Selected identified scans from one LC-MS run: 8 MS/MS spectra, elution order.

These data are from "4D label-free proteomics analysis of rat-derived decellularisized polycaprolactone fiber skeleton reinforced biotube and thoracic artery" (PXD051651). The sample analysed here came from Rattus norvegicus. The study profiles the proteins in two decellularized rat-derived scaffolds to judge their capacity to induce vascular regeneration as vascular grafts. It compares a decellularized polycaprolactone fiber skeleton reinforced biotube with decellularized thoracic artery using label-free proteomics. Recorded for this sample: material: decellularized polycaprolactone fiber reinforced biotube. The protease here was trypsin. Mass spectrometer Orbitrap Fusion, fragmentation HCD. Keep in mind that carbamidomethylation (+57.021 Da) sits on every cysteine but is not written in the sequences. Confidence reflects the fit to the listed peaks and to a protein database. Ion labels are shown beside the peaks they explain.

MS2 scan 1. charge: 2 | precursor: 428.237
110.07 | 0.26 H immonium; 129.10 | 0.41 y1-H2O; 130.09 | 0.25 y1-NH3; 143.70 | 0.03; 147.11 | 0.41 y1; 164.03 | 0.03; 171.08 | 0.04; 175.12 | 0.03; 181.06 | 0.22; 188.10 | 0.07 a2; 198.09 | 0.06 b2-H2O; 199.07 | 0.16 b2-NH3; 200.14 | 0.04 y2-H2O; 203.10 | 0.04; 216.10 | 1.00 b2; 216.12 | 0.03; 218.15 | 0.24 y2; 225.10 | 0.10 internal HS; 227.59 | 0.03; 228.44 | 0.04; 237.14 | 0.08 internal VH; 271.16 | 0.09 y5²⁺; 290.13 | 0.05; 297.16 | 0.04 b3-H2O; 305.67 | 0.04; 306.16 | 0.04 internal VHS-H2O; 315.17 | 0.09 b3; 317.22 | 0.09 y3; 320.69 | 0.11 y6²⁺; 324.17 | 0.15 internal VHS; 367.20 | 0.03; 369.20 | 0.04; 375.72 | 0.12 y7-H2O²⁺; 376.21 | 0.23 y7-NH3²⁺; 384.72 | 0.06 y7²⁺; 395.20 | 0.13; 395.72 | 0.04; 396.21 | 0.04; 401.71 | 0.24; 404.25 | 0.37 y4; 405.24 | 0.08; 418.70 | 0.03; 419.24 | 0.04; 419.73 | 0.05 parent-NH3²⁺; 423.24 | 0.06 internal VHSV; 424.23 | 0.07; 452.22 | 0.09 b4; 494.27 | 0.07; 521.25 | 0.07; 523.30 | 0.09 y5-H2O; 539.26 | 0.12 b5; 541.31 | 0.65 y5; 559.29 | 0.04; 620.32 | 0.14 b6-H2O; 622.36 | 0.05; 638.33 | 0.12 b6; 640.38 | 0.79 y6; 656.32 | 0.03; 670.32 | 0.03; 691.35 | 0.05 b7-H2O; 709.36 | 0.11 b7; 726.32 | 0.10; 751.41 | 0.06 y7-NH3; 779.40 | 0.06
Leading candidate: SQVHSVAK, 99%
Chemical formula: C36H62N12O12
Taxon: Rattus norvegicus

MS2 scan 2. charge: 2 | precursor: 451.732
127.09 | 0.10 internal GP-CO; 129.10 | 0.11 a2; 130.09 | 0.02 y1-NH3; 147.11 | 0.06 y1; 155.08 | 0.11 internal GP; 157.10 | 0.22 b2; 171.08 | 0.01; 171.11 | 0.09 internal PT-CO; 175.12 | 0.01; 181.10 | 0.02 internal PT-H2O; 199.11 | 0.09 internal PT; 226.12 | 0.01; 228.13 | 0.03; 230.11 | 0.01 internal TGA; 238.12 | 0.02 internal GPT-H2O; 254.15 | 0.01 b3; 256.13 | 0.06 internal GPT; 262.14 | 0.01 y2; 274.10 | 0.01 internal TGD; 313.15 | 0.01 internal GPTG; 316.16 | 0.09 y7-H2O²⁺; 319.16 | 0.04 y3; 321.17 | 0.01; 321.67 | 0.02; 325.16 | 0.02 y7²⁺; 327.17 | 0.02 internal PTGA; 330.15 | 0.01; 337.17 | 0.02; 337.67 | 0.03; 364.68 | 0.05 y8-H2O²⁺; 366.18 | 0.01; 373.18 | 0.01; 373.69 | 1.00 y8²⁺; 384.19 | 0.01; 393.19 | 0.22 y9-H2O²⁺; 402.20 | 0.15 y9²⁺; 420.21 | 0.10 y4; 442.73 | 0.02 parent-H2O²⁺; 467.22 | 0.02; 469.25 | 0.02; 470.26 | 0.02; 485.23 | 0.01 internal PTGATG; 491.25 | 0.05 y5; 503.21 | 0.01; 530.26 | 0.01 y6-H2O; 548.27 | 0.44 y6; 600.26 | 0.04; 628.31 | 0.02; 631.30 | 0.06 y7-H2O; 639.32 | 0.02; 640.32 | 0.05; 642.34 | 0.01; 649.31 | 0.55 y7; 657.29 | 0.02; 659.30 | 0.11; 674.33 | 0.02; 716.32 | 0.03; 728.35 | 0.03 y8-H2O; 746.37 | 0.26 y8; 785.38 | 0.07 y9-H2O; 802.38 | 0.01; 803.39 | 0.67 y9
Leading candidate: VGPTGATGDK, 99%
Chemical formula: C37H63N11O15
Taxon: Rattus norvegicus

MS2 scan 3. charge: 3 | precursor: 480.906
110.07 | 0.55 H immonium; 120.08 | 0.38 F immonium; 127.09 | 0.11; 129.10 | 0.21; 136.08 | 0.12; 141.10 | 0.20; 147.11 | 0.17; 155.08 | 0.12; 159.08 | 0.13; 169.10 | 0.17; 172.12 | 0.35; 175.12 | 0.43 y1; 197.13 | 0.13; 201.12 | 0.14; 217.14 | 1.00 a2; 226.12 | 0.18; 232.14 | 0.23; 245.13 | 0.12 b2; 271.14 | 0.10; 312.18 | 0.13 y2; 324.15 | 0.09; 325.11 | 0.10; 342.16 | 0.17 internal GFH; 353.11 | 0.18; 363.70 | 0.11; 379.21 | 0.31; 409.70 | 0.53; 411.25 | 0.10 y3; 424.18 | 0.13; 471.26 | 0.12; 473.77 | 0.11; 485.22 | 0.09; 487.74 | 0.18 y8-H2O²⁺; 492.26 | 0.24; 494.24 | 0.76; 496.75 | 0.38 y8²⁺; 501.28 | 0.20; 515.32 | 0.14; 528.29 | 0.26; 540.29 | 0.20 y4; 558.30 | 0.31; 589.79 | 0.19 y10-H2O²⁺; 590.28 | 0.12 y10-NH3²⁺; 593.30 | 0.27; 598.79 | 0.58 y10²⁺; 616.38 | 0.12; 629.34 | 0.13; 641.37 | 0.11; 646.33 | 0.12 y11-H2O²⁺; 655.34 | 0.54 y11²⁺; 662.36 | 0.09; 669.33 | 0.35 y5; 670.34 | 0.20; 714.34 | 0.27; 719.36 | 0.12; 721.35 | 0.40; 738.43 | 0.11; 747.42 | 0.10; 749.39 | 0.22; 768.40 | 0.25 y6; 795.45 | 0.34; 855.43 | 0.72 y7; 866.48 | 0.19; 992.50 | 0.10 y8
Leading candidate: MLGFHSVEEVHR, 99%
Chemical formula: C63H97N19O18S
Taxon: Rattus norvegicus

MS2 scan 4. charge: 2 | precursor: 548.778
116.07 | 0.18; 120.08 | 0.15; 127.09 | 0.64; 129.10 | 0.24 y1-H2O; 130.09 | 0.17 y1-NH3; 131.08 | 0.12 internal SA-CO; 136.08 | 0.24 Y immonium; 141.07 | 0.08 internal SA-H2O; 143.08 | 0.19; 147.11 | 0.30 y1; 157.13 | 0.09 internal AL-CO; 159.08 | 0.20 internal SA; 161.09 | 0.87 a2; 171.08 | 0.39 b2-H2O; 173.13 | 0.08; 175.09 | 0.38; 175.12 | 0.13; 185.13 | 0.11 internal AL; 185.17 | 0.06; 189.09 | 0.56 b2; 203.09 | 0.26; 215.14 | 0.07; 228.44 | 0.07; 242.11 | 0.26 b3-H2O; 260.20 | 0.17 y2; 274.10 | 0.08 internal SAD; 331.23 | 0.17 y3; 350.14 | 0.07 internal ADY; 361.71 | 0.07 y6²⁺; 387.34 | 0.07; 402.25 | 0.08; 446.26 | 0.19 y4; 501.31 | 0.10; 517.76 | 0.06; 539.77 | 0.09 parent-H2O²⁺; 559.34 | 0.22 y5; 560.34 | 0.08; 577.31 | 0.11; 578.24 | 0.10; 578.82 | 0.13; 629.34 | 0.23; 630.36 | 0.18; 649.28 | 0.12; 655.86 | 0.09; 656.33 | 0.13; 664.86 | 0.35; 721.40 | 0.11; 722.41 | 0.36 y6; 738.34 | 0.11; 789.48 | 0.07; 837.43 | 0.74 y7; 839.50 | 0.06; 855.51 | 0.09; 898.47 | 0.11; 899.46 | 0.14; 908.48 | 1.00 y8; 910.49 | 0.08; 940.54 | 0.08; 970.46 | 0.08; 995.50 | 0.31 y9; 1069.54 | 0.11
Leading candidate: TSADYIDALK, 99%
Chemical formula: C48H77N11O18

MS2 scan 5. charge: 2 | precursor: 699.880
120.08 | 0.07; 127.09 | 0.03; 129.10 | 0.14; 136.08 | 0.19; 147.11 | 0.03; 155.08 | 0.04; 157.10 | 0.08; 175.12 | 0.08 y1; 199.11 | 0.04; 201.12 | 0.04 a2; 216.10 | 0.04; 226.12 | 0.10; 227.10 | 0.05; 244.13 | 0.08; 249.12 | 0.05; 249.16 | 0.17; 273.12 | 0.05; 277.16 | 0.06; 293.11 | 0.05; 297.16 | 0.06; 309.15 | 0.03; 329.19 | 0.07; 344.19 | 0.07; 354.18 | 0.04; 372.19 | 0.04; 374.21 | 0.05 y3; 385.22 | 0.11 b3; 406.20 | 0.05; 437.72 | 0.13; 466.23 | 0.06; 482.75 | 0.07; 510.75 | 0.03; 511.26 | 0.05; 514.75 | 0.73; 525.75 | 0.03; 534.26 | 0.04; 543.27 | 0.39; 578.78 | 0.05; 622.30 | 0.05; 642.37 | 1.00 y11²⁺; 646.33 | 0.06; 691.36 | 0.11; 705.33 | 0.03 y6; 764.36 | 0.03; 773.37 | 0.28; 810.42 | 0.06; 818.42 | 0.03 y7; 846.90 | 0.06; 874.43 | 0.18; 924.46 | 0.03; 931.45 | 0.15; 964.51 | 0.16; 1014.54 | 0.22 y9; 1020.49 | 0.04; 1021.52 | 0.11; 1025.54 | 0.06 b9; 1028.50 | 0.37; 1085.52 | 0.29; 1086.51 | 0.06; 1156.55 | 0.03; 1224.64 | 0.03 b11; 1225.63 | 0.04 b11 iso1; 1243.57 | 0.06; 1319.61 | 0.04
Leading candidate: DLRPVLAMEAQR, 98%
Chemical formula: C59H103N19O18S
Taxon: Rattus norvegicus
Apparently also in the isolation window: GVSAGPGPMGLM[Oxidation]GPR [z=2] - b2 at 157.10, b3 at 244.13, y3 at 329.19, b5 at 372.19, y6 at 646.33, y8 at 874.43, b11 at 924.46, y9 at 931.45, y10 at 1028.50, y11 at 1085.52

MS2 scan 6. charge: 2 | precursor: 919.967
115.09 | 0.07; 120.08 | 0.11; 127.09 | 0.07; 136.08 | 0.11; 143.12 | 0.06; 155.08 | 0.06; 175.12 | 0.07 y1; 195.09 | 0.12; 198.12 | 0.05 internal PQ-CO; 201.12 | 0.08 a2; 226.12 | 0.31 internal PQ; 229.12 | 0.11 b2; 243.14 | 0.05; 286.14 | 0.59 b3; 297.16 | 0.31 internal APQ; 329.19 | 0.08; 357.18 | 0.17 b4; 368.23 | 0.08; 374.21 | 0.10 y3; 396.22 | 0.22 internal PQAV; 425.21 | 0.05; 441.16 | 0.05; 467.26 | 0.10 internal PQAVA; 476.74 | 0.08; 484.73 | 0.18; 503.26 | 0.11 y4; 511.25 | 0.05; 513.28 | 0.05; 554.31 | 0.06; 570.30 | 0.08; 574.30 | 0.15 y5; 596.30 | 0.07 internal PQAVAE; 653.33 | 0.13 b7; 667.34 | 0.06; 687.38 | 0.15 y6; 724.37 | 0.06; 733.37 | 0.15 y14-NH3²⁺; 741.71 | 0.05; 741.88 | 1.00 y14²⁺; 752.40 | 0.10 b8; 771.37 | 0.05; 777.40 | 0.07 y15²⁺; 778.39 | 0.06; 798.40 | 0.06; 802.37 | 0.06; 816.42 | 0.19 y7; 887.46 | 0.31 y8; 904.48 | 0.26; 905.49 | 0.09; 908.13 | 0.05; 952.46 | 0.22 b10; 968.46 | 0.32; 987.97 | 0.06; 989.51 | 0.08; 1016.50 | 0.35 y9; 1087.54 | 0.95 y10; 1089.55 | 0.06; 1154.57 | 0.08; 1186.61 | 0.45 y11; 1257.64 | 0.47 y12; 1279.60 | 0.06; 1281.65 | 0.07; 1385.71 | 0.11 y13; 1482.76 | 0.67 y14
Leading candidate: DLGAPQAVAEAELAEAQR, 99%
Chemical formula: C77H127N23O29
Taxon: Rattus norvegicus

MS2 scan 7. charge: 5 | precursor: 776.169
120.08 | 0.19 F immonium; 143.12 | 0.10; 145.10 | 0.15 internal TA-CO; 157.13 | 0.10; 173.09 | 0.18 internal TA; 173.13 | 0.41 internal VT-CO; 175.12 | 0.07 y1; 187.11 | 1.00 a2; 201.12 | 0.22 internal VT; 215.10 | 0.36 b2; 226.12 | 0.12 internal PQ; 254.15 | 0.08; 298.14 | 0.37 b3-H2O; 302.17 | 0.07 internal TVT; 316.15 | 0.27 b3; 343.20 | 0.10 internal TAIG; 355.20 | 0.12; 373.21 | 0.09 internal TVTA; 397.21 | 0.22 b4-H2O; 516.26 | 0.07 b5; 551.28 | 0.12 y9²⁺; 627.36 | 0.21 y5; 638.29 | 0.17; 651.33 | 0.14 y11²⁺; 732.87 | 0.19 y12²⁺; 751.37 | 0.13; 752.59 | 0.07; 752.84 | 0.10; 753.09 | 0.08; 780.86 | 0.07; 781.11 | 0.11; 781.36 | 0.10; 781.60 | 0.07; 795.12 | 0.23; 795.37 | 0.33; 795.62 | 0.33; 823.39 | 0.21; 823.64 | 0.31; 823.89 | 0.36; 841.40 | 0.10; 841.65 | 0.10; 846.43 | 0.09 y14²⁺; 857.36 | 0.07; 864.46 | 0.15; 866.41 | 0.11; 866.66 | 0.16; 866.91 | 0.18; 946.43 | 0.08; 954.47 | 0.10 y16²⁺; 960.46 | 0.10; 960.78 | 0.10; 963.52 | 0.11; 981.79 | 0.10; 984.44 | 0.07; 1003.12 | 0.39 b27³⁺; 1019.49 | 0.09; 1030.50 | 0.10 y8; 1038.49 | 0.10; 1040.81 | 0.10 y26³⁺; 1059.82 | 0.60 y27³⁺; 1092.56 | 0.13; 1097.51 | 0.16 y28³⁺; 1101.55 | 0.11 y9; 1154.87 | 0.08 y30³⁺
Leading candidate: DVTVTAIGIGDM[Oxidation]FHETHESENLYSIACDKPQQVR, 90%
Chemical formula: C165H258N46O58S2
Taxon: Rattus norvegicus
Apparently also in the isolation window: ACNLEVILGFDGSR [z=2] - y6 at 638.29, y7 at 751.37, y8 at 864.46, y9 at 963.52, y10 at 1092.56

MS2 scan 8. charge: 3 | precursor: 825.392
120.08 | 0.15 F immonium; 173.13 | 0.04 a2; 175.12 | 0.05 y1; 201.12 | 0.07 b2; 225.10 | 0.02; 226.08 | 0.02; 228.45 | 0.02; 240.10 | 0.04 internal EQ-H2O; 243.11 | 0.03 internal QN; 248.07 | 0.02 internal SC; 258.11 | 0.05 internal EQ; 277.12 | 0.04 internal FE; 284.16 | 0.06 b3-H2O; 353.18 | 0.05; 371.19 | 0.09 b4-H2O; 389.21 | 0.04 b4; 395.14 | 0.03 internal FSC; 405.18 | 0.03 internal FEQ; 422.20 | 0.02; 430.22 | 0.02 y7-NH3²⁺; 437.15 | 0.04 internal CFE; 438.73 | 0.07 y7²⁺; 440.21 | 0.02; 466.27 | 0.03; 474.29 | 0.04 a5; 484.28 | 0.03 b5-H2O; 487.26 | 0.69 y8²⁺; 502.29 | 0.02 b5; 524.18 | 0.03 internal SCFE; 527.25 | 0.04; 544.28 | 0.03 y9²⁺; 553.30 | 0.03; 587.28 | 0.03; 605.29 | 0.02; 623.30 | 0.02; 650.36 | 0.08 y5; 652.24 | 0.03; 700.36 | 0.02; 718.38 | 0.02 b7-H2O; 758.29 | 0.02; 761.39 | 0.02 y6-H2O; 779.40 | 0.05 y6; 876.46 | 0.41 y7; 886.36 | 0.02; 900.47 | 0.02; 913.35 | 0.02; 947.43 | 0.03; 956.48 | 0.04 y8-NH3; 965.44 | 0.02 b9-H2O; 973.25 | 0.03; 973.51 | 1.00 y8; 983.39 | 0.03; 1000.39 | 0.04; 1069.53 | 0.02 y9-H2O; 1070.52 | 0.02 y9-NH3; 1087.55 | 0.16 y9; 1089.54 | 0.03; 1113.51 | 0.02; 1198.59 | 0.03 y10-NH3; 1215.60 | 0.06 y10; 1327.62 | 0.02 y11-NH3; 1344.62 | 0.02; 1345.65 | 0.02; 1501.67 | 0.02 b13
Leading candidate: LSTSLSFSCFEQNPPENTFLR, 99%
Chemical formula: C109H164N28O36S
Taxon: Rattus norvegicus